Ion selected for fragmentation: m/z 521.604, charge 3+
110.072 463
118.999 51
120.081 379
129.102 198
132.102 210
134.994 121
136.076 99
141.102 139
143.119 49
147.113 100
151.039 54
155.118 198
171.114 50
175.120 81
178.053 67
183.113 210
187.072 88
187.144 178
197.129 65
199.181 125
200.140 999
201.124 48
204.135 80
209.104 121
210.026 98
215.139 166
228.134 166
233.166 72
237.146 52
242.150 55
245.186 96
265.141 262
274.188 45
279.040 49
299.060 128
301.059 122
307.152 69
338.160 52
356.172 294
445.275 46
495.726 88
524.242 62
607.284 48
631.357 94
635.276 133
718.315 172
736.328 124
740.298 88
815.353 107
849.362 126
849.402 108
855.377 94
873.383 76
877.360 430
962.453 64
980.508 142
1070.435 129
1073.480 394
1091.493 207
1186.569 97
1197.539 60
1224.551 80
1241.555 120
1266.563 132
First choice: NIFAHPDGDHITLL
Certainty: uncertain, 50%
Fragment annotation:
  132.102 y1
  245.186 y2
  980.508 y9
  228.134 b2
  200.140 a2
  356.172 int. FAH
  635.276 int. PDGDHI
  110.072 immonium H
  120.081 immonium F

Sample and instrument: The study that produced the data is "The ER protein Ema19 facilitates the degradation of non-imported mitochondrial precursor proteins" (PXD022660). Species in the dataset: Chlamydomonas reinhardtii and Saccharomyces cerevisiae. Sample details: material: cell lysate; medium: full medium with 2% glucose; extract: GFP-Trap co-immunoprecipitation, on-bead tryptic digest. The protease used was trypsin. Instrument for these spectra: Q Exactive HF. Processing: isotope clusters collapsed and converted to charge 1; other peaks left as measured.